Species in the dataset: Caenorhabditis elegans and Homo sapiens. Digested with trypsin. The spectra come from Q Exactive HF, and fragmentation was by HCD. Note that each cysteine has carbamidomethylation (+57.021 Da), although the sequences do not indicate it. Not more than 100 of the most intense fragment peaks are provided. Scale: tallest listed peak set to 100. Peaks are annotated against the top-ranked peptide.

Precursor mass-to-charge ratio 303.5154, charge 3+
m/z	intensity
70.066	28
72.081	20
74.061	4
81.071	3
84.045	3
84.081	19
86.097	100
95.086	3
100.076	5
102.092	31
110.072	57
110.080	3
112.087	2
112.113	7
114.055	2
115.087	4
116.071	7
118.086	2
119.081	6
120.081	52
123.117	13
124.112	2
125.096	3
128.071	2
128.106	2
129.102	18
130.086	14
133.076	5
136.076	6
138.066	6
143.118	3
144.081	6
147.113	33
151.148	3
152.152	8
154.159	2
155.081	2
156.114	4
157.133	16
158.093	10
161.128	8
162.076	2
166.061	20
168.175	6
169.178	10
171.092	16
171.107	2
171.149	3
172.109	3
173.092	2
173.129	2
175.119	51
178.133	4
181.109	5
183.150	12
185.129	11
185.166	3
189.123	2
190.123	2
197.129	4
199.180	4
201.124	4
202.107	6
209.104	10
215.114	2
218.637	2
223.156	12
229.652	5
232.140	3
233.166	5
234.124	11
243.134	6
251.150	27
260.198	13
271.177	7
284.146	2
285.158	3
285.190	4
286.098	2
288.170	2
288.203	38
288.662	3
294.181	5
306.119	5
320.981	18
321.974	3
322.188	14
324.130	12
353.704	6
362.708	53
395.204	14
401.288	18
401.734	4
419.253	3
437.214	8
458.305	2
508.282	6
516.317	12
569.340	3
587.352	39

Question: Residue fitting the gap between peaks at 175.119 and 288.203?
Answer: Measured gap 113.084 versus residue mass 113.084: a match to leucine or isoleucine (L/I).

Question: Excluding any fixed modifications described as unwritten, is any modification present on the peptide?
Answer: No modifications to list.

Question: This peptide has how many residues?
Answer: It contains 8 residues.

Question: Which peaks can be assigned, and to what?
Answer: 86.097 immonium L/I; 110.072 immonium H; 112.087 immonium R-NH3; 157.133 a2; 158.093 y1-NH3; 175.119 y1; 181.109 HA-CO internal; 185.129 b2; 209.104 HA internal; 223.156 LH-CO internal; 251.150 LH internal; 271.177 y2-NH3; 288.203 y2; 294.181 y5^2+; 322.188 b3; 324.130 HAD internal; 353.704 y6-H2O^2+; 362.708 y6^2+; 401.288 y3; 419.253 y7^2+; 437.214 LHAD internal; 516.317 y4; 569.340 y5-H2O; 587.352 y5

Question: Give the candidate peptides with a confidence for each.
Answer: ALHADLLR - confident

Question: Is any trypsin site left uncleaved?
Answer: None were missed.

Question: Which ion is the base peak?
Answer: The signal at m/z 86.097 is annotated immonium L/I: the immonium ion of leucine or isoleucine.

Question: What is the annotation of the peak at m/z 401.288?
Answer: The ion observed at m/z 401.288 is y3. It represents the last 3 residues (LLR), charge 1+.

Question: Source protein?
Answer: Spectrin beta chain (sma-1, G5EFW3, Caenorhabditis elegans), residues 1219 to 1226.